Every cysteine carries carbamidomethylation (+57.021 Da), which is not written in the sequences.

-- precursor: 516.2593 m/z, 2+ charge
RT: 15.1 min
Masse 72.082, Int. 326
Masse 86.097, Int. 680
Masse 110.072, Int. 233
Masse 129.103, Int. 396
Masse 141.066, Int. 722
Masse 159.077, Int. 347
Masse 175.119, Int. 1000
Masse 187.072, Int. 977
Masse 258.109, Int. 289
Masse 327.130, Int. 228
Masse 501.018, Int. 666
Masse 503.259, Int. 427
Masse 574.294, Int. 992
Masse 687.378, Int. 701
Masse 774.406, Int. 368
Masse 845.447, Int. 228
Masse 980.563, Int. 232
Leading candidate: ADASLAAQER (confident)
PTMs: none | Molecular formula: C41H70N14O17 | Monoisotopic mass: 1030.5043 Da | Explained intensity: 71% | Bond coverage: 6 of 9 | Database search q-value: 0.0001 | Source protein: Resolvase/invertase-type recombinase catalytic domain-containing protein (Pden_1154, A1B168) | Location: 18-27 | Protein's organism: Paracoccus denitrificans
Matched peaks:
immonium L/I 86.097
a2 159.077
y1 175.119
b2 187.072
b3 258.109
b4-H2O 327.130
y4 503.259
y5 574.294
y6 687.378
y7 774.406
y8 845.447

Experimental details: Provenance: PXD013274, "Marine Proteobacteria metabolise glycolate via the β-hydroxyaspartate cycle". The sample analysed here came from Paracoccus denitrificans PD1222. Proteolysis: trypsin. Mass spectrometer used: Q Exactive.